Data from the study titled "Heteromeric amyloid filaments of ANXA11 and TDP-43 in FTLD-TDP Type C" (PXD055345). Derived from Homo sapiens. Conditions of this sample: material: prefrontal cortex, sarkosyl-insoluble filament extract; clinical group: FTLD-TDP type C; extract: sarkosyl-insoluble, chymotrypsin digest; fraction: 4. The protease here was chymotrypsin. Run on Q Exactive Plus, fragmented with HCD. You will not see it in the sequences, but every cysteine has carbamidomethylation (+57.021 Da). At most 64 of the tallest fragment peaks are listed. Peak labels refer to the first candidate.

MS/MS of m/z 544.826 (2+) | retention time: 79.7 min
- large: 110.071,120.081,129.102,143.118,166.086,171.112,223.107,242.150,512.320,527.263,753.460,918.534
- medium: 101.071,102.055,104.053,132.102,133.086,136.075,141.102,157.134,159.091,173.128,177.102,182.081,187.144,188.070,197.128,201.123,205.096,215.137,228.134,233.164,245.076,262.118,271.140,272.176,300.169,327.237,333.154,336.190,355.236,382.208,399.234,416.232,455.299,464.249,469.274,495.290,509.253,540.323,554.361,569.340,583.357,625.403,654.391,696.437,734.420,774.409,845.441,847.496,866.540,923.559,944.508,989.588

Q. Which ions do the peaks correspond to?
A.
101.071 imm. Q
120.081 imm. F
143.118 a2
166.086 y1
171.112 b2
205.096 y2-H2O
223.107 y2
233.164 b5-H2O^2
242.150 b3
271.140 int(AAQ)
327.237 a4
336.190 y3
355.236 b4
399.234 int(KAAQ)
464.249 y4
495.290 y10^2
554.361 b6
625.403 b7
734.420 y7
753.460 b8
847.496 y8
866.540 b9
918.534 y9
923.559 b10
989.588 y10

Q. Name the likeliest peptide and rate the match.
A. VAAIKAAQLGF
Probability: 0.99

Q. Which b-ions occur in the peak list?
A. b2, b3, b4, b6, b7, b8, b9 and b10.

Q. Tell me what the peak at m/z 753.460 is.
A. The m/z 753.460 peak is b8, meaning the first 8 residues (VAAIKAAQ), charge 1+.